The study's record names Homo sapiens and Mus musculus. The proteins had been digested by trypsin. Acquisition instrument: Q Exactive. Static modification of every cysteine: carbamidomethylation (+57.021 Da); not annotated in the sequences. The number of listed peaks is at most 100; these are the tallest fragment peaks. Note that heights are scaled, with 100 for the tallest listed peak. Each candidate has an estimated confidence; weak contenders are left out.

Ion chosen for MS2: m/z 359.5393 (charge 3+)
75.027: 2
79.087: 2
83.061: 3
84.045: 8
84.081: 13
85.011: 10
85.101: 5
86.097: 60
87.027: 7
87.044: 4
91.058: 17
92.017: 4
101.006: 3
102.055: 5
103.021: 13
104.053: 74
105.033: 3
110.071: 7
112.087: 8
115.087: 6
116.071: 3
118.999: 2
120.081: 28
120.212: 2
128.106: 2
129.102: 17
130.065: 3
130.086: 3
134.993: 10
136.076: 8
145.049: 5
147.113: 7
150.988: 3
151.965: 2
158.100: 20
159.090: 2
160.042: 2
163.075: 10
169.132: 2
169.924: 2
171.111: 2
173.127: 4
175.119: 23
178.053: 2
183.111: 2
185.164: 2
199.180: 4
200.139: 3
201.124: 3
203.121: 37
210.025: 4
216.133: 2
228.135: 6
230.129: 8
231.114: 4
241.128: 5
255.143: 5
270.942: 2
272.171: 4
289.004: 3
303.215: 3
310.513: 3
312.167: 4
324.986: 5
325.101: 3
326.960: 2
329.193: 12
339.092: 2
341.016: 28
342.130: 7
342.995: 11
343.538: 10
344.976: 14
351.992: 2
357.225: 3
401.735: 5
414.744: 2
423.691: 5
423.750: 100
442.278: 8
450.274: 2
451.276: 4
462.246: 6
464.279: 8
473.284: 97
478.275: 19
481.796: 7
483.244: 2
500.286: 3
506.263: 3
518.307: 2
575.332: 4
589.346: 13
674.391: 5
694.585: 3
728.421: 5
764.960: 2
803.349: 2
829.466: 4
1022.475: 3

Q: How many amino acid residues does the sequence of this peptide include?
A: Peptide length = 9 residues.

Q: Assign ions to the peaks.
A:
mz,ion
175.119,y_1
272.171,y_2
329.193,y_3
442.278,y_4
589.346,y_5
423.750,y_7²⁺
473.284,y_8²⁺
231.114,b_2
255.143,y_2-NH3
312.167,y_3-NH3
728.421,y_6-NH3
829.466,y_7-NH3
414.744,y_7-H2O²⁺
464.279,y_8-H2O²⁺
203.121,a_2
171.111,internal LG
173.127,internal VT-CO
183.111,internal VT-H2O
201.124,internal VT
357.225,internal VTR
518.307,internal TRFL
86.097,L/I immonium
104.053,M immonium
112.087,R-NH3 immonium
120.081,F immonium

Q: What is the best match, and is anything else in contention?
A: {"MVTRFLGPR": "99%"}

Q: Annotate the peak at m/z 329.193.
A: Assignment for m/z 329.193: y_3, i.e. the last 3 residues (GPR), charge 1+.

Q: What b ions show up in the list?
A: b2.

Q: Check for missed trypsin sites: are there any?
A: 1 left uncut: after R4.

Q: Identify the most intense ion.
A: The m/z 423.750 peak is y_7²⁺, meaning the last 7 residues (TRFLGPR), charge 2+.